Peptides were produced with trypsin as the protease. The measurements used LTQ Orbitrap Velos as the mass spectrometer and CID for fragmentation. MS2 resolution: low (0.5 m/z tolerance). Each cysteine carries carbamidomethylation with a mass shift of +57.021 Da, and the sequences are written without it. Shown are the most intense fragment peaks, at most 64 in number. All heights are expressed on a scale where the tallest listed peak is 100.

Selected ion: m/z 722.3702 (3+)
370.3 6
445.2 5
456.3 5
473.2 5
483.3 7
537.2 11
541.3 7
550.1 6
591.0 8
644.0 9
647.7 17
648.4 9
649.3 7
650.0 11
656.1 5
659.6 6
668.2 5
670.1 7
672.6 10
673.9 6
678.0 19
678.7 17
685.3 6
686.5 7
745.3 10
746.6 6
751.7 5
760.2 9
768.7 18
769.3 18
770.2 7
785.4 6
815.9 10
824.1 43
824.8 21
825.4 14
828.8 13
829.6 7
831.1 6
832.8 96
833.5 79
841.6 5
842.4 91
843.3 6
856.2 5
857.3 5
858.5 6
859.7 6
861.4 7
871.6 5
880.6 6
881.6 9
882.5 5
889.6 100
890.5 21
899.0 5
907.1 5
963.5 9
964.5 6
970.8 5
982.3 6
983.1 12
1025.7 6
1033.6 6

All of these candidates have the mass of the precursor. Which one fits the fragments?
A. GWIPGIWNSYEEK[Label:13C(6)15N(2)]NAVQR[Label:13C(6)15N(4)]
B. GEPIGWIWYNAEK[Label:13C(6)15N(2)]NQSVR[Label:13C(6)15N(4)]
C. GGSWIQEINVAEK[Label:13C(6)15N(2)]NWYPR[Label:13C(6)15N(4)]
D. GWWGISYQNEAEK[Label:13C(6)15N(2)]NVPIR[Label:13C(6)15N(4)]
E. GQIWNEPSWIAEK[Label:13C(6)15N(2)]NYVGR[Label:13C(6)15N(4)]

GGSWIQEINVAEK[Label:13C(6)15N(2)]NWYPR[Label:13C(6)15N(4)], option C.

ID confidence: 0.99
Fragment matches:
| m/z | ion |
|---|---|
| 445.2 | y3+ |
| 745.3 | y5+ |
| 881.6 | y6+ |
| 591.0 | y9++ |
| 647.7 | y10++ |
| 769.3 | y12++ |
| 832.8 | y13++ |
| 889.6 | y14++ |
| 871.6 | b8+ |
| 824.1 | y13-H2O++ |
| 483.3 | b5-H2O+ |
| 882.5 | y6+ isotope |